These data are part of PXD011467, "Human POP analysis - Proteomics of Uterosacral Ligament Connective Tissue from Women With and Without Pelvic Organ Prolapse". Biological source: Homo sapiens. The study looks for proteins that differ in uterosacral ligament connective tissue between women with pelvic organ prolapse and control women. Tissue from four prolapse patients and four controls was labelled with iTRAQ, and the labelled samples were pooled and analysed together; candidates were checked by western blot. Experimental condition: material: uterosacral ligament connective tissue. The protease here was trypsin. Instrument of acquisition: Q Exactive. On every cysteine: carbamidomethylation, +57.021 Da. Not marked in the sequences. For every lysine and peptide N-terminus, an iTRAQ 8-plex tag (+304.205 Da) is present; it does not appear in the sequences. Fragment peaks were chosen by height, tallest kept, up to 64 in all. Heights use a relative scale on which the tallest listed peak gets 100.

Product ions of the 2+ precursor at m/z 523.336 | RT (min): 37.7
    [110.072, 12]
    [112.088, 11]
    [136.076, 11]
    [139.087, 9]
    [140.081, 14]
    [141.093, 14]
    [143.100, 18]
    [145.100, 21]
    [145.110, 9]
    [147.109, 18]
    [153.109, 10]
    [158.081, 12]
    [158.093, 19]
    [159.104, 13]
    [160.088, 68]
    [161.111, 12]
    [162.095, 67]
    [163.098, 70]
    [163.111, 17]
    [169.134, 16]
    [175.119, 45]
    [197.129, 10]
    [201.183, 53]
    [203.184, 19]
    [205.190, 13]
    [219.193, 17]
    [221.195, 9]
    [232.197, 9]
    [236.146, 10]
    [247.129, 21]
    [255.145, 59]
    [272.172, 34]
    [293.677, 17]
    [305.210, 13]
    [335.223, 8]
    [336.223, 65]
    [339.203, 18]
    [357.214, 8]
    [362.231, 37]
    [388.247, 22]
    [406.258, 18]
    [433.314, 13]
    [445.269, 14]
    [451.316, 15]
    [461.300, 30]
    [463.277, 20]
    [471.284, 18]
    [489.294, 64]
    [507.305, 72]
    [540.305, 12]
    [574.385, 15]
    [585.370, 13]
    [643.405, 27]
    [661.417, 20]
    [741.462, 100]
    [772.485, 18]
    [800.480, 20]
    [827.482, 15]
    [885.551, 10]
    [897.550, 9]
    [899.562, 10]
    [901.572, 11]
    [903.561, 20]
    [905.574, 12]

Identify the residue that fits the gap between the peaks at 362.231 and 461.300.
The spacing comes out at 99.069. That corresponds to valine (V), residue mass 99.068.

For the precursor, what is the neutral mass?
The m/z less the proton mass (1.00728), all multiplied by 2, is 1044.657 Da.

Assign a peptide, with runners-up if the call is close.
- GVISIPR - 0.99

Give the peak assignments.
  255.145 y2-17
  175.119 y1
  362.231 b1
  272.172 y2
  461.300 b2
  643.405 b4-18
  661.417 b4
  158.093 y1-17
  574.385 b3
  305.210 whole tag
  585.370 y5
  112.088 immonium R-17

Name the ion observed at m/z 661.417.
That's b4 at m/z 661.417, in other words the first 4 residues (GVIS), charge 1+.